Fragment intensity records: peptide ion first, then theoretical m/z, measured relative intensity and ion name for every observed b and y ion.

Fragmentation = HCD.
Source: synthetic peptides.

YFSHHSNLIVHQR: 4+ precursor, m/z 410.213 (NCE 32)
175.119 (rel. int. 19) <y1>
220.622 (rel. int. 24) <y3++>
270.156 (rel. int. 12) <y4++>
303.178 (rel. int. 24) <y2>
311.139 (rel. int. 1) <b2>
326.698 (rel. int. 5) <y5++>
368.540 (rel. int. 2) <y9+++>
383.240 (rel. int. 2) <y6++>
414.227 (rel. int. 10) <y10+++>
437.186 (rel. int. 2) <b7++>
440.236 (rel. int. 67) <y3>
443.237 (rel. int. 5) <y11+++>
483.778 (rel. int. 4) <y8++>
492.260 (rel. int. 6) <y12+++>
493.728 (rel. int. 2) <b8++>
539.305 (rel. int. 100) <y4>
552.307 (rel. int. 21) <y9++>
620.837 (rel. int. 1) <y10++>
652.389 (rel. int. 30) <y5>
765.473 (rel. int. 7) <y6>
879.516 (rel. int. 6) <y7>
966.548 (rel. int. 12) <y8>

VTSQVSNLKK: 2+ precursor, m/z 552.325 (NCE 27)
147.113 (rel. int. 16) <y1>
201.123 (rel. int. 50) <b2>
275.208 (rel. int. 8) <y2>
388.292 (rel. int. 4) <y3>
408.751 (rel. int. 5) <y7++>
416.214 (rel. int. 12) <b4>
452.267 (rel. int. 90) <y8++>
479.272 (rel. int. 1) <b9++>
502.335 (rel. int. 6) <y4>
502.790 (rel. int. 84) <y9++>
515.282 (rel. int. 8) <b5>
589.367 (rel. int. 38) <y5>
688.435 (rel. int. 34) <y6>
716.357 (rel. int. 2) <b7>
816.494 (rel. int. 16) <y7>
829.441 (rel. int. 6) <b8>
903.526 (rel. int. 100) <y8>
957.536 (rel. int. 2) <b9>
1004.573 (rel. int. 19) <y9>

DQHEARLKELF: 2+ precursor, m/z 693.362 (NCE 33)
166.086 (rel. int. 100) <y1>
244.093 (rel. int. 25) <b2>
279.170 (rel. int. 21) <y2>
381.152 (rel. int. 43) <b3>
408.213 (rel. int. 4) <y3>
489.759 (rel. int. 50) <b8++>
510.194 (rel. int. 21) <b4>
536.308 (rel. int. 11) <y4>
554.281 (rel. int. 86) <b9++>
571.819 (rel. int. 93) <y9++>
610.823 (rel. int. 93) <b10++>
635.849 (rel. int. 18) <y10++>
737.333 (rel. int. 11) <b6>
805.493 (rel. int. 7) <y6>
850.417 (rel. int. 11) <b7>
876.530 (rel. int. 36) <y7>
978.512 (rel. int. 25) <b8>
1005.573 (rel. int. 54) <y8>
1107.554 (rel. int. 14) <b9>
1142.632 (rel. int. 25) <y9>

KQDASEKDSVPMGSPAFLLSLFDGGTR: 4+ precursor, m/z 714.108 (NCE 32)
175.119 (rel. int. 5) <y1>
257.161 (rel. int. 1) <b2>
276.167 (rel. int. 1) <y2>
326.656 (rel. int. 1) <y6++>
333.188 (rel. int. 3) <y3>
372.188 (rel. int. 4) <b3>
383.198 (rel. int. 2) <y7++>
390.210 (rel. int. 51) <y4>
451.714 (rel. int. 2) <b8++>
483.256 (rel. int. 2) <y9++>
487.561 (rel. int. 2) <b14+++>
495.230 (rel. int. 1) <b9++>
505.237 (rel. int. 36) <y5>
530.257 (rel. int. 2) <b5>
543.591 (rel. int. 3) <b16+++>
544.765 (rel. int. 11) <b10++>
593.291 (rel. int. 1) <b11++>
630.308 (rel. int. 1) <b18+++>
652.305 (rel. int. 100) <y6>
658.811 (rel. int. 2) <b12++>
659.299 (rel. int. 6) <b6>
687.322 (rel. int. 4) <b13++>
697.014 (rel. int. 1) <b20+++>
730.838 (rel. int. 19) <b14++>
765.389 (rel. int. 33) <y7>
779.364 (rel. int. 2) <b15++>
787.394 (rel. int. 3) <b7>
814.883 (rel. int. 64) <b16++>
852.421 (rel. int. 80) <y8>
866.423 (rel. int. 2) <y25+++>
883.451 (rel. int. 1) <y17++>
888.417 (rel. int. 62) <b17++>
902.421 (rel. int. 2) <b8>
944.959 (rel. int. 23) <b18++>
965.505 (rel. int. 27) <y9>
989.453 (rel. int. 1) <b9>
1001.501 (rel. int. 3) <b19++>
1045.017 (rel. int. 2) <b20++>
1078.589 (rel. int. 5) <y10>
1088.522 (rel. int. 14) <b10>
1225.658 (rel. int. 1) <y11>
1460.669 (rel. int. 3) <b14>

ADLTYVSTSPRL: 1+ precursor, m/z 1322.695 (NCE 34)
300.155 (rel. int. 7) <b3>
385.256 (rel. int. 19) <y3>
401.203 (rel. int. 18) <b4>
472.288 (rel. int. 10) <y4>
564.266 (rel. int. 13) <b5>
573.336 (rel. int. 5) <y5>
660.367 (rel. int. 6) <y6>
663.335 (rel. int. 10) <b6>
750.367 (rel. int. 3) <b7>
759.436 (rel. int. 4) <y7>
922.499 (rel. int. 4) <y8>
1023.547 (rel. int. 21) <y9>
1136.631 (rel. int. 100) <y10>
1191.600 (rel. int. 11) <b11>
1251.658 (rel. int. 1) <y11>

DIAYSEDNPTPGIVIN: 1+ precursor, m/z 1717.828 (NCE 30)
133.061 (rel. int. 4) <y1>
229.118 (rel. int. 5) <b2>
300.155 (rel. int. 17) <b3>
463.219 (rel. int. 6) <b4>
612.372 (rel. int. 100) <y6>
794.320 (rel. int. 5) <b7>
810.472 (rel. int. 28) <y8>
908.363 (rel. int. 10) <b8>
1106.464 (rel. int. 5) <b10>

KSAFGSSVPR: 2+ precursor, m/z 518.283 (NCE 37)
175.119 (rel. int. 5) <y1>
216.134 (rel. int. 7) <b2>
272.172 (rel. int. 15) <y2>
287.171 (rel. int. 4) <b3>
371.240 (rel. int. 3) <y3>
434.240 (rel. int. 2) <b4>
458.272 (rel. int. 6) <y4>
545.304 (rel. int. 11) <y5>
602.326 (rel. int. 52) <y6>
749.394 (rel. int. 43) <y7>
764.394 (rel. int. 1) <b8>
820.431 (rel. int. 56) <y8>
907.463 (rel. int. 100) <y9>

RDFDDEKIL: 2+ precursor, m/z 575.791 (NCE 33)
132.102 (rel. int. 2) <y1>
245.186 (rel. int. 13) <y2>
272.135 (rel. int. 3) <b2>
373.281 (rel. int. 3) <y3>
419.204 (rel. int. 3) <b3>
453.701 (rel. int. 4) <b7++>
502.324 (rel. int. 2) <y4>
510.243 (rel. int. 50) <b8++>
534.231 (rel. int. 20) <b4>
649.258 (rel. int. 61) <b5>
778.300 (rel. int. 100) <b6>
906.395 (rel. int. 69) <b7>
1019.479 (rel. int. 1) <b8>

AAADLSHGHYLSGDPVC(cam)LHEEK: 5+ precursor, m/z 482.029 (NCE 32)
143.081 (rel. int. 50) <b2>
147.113 (rel. int. 18) <y1>
214.119 (rel. int. 2) <b3>
271.632 (rel. int. 5) <y4++>
276.155 (rel. int. 14) <y2>
328.174 (rel. int. 2) <y5++>
329.146 (rel. int. 2) <b4>
337.836 (rel. int. 6) <y8+++>
395.185 (rel. int. 6) <y10+++>
405.198 (rel. int. 13) <y3>
408.189 (rel. int. 15) <y6++>
430.704 (rel. int. 11) <b9++>
457.724 (rel. int. 3) <y7++>
498.232 (rel. int. 11) <b15+++>
506.250 (rel. int. 100) <y8++>
512.236 (rel. int. 7) <b10++>
542.257 (rel. int. 40) <y4>
563.763 (rel. int. 7) <y9++>
568.778 (rel. int. 2) <b11++>
580.939 (rel. int. 2) <y15+++>
592.274 (rel. int. 16) <y10++>
626.625 (rel. int. 2) <y16+++>
635.790 (rel. int. 18) <y11++>
640.805 (rel. int. 4) <b13++>
655.341 (rel. int. 20) <y5>
655.635 (rel. int. 5) <y17+++>
692.332 (rel. int. 4) <y12++>
693.330 (rel. int. 4) <y18+++>
698.318 (rel. int. 8) <b14++>
723.342 (rel. int. 1) <b8>
731.672 (rel. int. 3) <y19+++>
773.864 (rel. int. 2) <y13++>
815.372 (rel. int. 67) <y6>
860.401 (rel. int. 6) <b9>
870.904 (rel. int. 2) <y15++>
914.440 (rel. int. 12) <y7>
982.950 (rel. int. 1) <y17++>
1011.493 (rel. int. 28) <y8>
1126.520 (rel. int. 2) <y9>
1183.541 (rel. int. 6) <y10>
1270.573 (rel. int. 6) <y11>

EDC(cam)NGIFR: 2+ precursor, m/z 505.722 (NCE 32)
175.119 (rel. int. 44) <y1>
245.077 (rel. int. 7) <b2>
322.187 (rel. int. 100) <y2>
383.687 (rel. int. 7) <y6++>
405.107 (rel. int. 3) <b3>
435.271 (rel. int. 17) <y3>
492.293 (rel. int. 75) <y4>
606.336 (rel. int. 60) <y5>
766.366 (rel. int. 33) <y6>
881.393 (rel. int. 10) <y7>

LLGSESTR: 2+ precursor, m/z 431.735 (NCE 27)
175.119 (rel. int. 2) <y1>
227.175 (rel. int. 14) <b2>
284.197 (rel. int. 1) <b3>
363.199 (rel. int. 4) <y3>
375.193 (rel. int. 3) <y7++>
492.241 (rel. int. 3) <y4>
579.273 (rel. int. 5) <y5>
636.295 (rel. int. 100) <y6>
749.379 (rel. int. 16) <y7>

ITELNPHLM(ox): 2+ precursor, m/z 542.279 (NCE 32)
166.053 (rel. int. 4) <y1>
215.139 (rel. int. 54) <b2>
279.137 (rel. int. 12) <y2>
344.182 (rel. int. 12) <b3>
416.196 (rel. int. 29) <y3>
513.249 (rel. int. 100) <y4>
627.292 (rel. int. 27) <y5>
740.376 (rel. int. 51) <y6>
805.420 (rel. int. 21) <b7>
869.419 (rel. int. 63) <y7>
970.466 (rel. int. 62) <y8>

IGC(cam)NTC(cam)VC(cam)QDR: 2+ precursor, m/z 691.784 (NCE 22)
171.113 (rel. int. 2) <b2>
175.119 (rel. int. 16) <y1>
290.146 (rel. int. 15) <y2>
331.143 (rel. int. 31) <b3>
418.204 (rel. int. 21) <y3>
445.186 (rel. int. 15) <b4>
546.234 (rel. int. 12) <b5>
578.235 (rel. int. 76) <y4>
606.731 (rel. int. 100) <y9++>
635.242 (rel. int. 68) <y10++>
677.304 (rel. int. 32) <y5>
706.265 (rel. int. 6) <b6>
805.333 (rel. int. 20) <b7>
837.334 (rel. int. 57) <y6>
938.382 (rel. int. 38) <y7>
965.364 (rel. int. 3) <b8>
1052.425 (rel. int. 44) <y8>
1093.422 (rel. int. 3) <b9>
1208.449 (rel. int. 10) <b10>
1212.455 (rel. int. 2) <y9>
1269.477 (rel. int. 14) <y10>

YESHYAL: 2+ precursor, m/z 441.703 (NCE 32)
132.102 (rel. int. 54) <y1>
203.139 (rel. int. 21) <y2>
259.106 (rel. int. 5) <b4++>
293.113 (rel. int. 14) <b2>
340.637 (rel. int. 9) <b5++>
360.172 (rel. int. 3) <y6++>
366.202 (rel. int. 5) <y3>
376.156 (rel. int. 2) <b6++>
503.261 (rel. int. 19) <y4>
517.204 (rel. int. 100) <b4>
590.293 (rel. int. 32) <y5>
680.267 (rel. int. 21) <b5>
719.336 (rel. int. 25) <y6>
751.305 (rel. int. 11) <b6>